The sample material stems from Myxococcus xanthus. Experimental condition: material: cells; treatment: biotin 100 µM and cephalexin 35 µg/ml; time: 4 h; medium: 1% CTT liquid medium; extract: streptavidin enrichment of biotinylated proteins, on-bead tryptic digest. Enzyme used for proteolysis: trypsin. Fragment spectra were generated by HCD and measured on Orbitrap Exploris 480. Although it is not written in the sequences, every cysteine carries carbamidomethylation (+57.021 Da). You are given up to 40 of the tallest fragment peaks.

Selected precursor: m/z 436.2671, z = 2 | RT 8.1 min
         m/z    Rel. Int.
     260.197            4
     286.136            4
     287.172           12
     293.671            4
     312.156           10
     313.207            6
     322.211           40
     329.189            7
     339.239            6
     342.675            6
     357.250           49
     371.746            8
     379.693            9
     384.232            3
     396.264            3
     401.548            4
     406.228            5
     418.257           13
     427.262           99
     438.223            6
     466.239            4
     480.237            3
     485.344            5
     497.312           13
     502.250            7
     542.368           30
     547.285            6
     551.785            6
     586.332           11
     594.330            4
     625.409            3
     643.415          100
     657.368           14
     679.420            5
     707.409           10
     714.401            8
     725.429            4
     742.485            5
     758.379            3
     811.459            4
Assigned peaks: 260.20 [y2] | 287.17 [int TGK] | 312.16 [b3-H2O] | 313.21 [y6-H2O 2+] | 322.21 [y6 2+] | 339.24 [y3-H2O] | 357.25 [y3] | 371.75 [y7 2+] | 396.26 [int GKPI] | 427.26 [precursor-H2O 2+] | 485.34 [y4] | 542.37 [y5] | 594.33 [b6-H2O] | 625.41 [y6-H2O] | 643.42 [y6] | 707.41 [b7-H2O] | 742.49 [y7]
Hits:
1) EVTGKPIK, probability 99%
Mods: none
Elemental formula: C39H70N10O12
Calculated mass: 870.5175 Da
Precursor mass error: +2.5 ppm
Explained intensity: 73%
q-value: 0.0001
Protein: Signal recognition particle protein (ffh, A0AAE6G2Y4)
Protein's organism: Myxococcus xanthus